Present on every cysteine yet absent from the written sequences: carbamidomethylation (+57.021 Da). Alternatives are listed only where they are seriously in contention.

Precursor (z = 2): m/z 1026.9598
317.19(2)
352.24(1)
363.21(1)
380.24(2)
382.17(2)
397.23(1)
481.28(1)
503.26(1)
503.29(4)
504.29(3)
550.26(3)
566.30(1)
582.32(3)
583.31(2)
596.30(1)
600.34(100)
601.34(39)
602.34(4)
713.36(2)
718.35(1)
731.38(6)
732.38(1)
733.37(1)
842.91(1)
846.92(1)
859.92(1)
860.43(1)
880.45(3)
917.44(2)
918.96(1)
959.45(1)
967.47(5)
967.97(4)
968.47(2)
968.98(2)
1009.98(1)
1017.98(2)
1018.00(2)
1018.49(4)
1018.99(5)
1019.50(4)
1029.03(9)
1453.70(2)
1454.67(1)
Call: EDHPAPATESSSLMPPANTT - 0.90
Modified residues: none | Calculated mass: 2051.9106 Da | Mass error: -2.7 ppm | Intensity explained: 72% | Cleavages seen: 6 of 19 | Protein: Low affinity vacuolar monovalent cation/H(+) antiporter (VNX1, P42839) | Species: Saccharomyces cerevisiae | Neutral mass: 2051.905 Da | Order taken from the database: E1-H3, P4-A5, P6-L13, P16-T19
Annotation:
317.19(2) y3-H2O
352.24(1) n/a
363.21(1) n/a
380.24(2) n/a
382.17(2) b3
397.23(1) n/a
481.28(1) n/a
503.26(1) n/a
503.29(4) y5
504.29(3) n/a
550.26(3) b5
566.30(1) n/a
582.32(3) y6-H2O
583.31(2) n/a
596.30(1) n/a
600.34(100) y6
601.34(39) y6 iso1
602.34(4) n/a
713.36(2) n/a
718.35(1) n/a
731.38(6) y7
732.38(1) y7 iso1
733.37(1) n/a
842.91(1) n/a
846.92(1) n/a
859.92(1) n/a
860.43(1) n/a
880.45(3) n/a
917.44(2) n/a
918.96(1) n/a
959.45(1) n/a
967.47(5) b19++
967.97(4) n/a
968.47(2) n/a
968.98(2) n/a
1009.98(1) n/a
1017.98(2) n/a
1018.00(2) p-H2O++
1018.49(4) n/a
1018.99(5) n/a
1019.50(4) n/a
1029.03(9) n/a
1453.70(2) b14
1454.67(1) b14 iso1

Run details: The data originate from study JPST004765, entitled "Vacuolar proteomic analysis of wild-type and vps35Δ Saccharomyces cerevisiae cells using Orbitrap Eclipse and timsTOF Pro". The sample originates from Saccharomyces cerevisiae. Sample conditions: strain: BY4741; material: isolated vacuoles; genotype: vps35 deletion; time: stationary phase. Enzymatic digestion was performed using trypsin. Fragment tolerance: 0.5 m/z.